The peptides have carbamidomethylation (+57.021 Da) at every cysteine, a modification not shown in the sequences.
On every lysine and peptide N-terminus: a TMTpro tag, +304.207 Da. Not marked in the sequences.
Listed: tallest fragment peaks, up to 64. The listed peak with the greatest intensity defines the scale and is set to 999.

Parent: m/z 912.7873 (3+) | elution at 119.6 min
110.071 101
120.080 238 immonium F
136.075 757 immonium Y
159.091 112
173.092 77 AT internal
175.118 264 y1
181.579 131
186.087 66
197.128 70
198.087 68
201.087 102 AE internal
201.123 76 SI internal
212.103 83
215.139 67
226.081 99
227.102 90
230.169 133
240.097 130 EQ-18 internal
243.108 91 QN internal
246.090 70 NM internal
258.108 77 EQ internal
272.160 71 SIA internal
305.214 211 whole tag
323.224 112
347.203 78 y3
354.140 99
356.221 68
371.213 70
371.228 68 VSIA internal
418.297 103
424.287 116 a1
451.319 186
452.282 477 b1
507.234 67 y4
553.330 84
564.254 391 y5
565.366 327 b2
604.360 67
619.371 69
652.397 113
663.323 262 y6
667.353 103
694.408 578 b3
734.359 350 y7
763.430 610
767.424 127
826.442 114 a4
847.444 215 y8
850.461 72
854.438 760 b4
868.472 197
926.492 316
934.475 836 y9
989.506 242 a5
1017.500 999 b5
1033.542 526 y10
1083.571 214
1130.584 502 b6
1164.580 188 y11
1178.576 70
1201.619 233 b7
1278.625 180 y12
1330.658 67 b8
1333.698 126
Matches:
#1 FIECYIAEQNMVSIAVGCATR (confident)
PTMs: only the fixed ones | Elemental formula: C112[13C]7H191N29[15N]2O36S3 | Calculated monoisotopic mass: 2735.3406 Da | Bond coverage: 19 of 20 | From protein: Transketolase (Tkt, P40142) | Taxon: Mus musculus | Observed mass: 2735.340 Da

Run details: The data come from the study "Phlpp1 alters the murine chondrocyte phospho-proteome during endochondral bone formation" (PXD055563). The specimen is from Mus musculus. Experimental condition: material: chondrocytes; extract: total protein (unenriched); fraction: 10. Enzyme used for proteolysis: trypsin. Instrument | Orbitrap Fusion Lumos.